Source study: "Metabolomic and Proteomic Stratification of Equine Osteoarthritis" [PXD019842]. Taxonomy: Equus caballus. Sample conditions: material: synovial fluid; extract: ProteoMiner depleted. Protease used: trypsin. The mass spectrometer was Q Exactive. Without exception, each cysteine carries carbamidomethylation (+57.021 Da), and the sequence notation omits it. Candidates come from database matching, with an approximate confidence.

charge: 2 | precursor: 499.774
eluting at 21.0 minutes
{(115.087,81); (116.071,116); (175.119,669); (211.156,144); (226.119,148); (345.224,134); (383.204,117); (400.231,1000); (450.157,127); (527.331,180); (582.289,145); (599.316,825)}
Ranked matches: unidentified